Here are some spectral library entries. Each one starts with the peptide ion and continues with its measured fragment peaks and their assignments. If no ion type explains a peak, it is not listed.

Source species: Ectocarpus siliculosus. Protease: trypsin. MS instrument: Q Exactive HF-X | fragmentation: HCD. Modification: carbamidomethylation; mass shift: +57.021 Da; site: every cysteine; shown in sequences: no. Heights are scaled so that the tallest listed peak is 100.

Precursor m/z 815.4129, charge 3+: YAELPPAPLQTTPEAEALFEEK
(207.113, 36) a2
(235.107, 72) b2
(258.144, 11) y2-H2O
(266.150, 29) PPA internal
(276.160, 15) y2
(298.140, 11) PEA internal
(339.203, 23) PLQ internal
(364.150, 95) b3
(449.239, 12) a4
(476.288, 13) PPAPL internal
(477.235, 26) b4
(552.263, 26) y4
(581.784, 28) y10++
(604.345, 16) PPAPLQ internal
(611.301, 11) PEAEAL internal
(665.348, 12) y5
(736.390, 18) y6
(742.376, 30) b7
(843.410, 11) y15-NH3++
(936.470, 24) y8
(975.491, 17) y18-H2O++
(984.504, 50) y18++
(1065.516, 14) y9
(1162.563, 100) y10
(1263.603, 12) y11
Probability: 99%

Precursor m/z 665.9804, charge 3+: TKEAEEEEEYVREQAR
(175.119, 8) y1
(201.088, 1) EA internal
(212.140, 6) b2-H2O
(213.124, 4) b2-NH3
(230.150, 20) b2
(240.134, 6) KE-H2O internal
(258.145, 2) KE internal
(341.182, 4) b3-H2O
(359.193, 14) b3
(374.215, 3) y3
(430.229, 2) b4
(461.249, 4) y7++
(525.771, 4) y8++
(590.291, 5) y9++
(642.328, 3) y5-NH3
(654.812, 7) y10++
(659.981, 4) precursor-H2O+++
(710.327, 2) y11-H2O++
(719.335, 13) y11++
(741.400, 2) y6-NH3
(774.851, 2) y12-H2O++
(783.856, 16) y12++
(819.375, 55) y13++
(874.891, 16) y14-H2O++
(883.896, 100) y14++
Probability: 99%

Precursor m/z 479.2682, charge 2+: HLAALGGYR
(86.097, 100) imm L/I
(110.072, 82) imm H
(115.087, 8) AA-CO internal
(136.076, 23) imm Y
(143.082, 8) AA internal
(143.118, 18) LG-CO internal
(158.093, 5) y1-NH3
(171.113, 12) LG internal
(175.120, 35) y1
(223.156, 54) a2
(251.151, 43) b2
(304.179, 6) b3-H2O
(321.158, 5) y2-NH3
(619.323, 7) y6-NH3
(636.350, 10) y6
(707.384, 49) y7
(820.467, 15) y8
Probability: 99%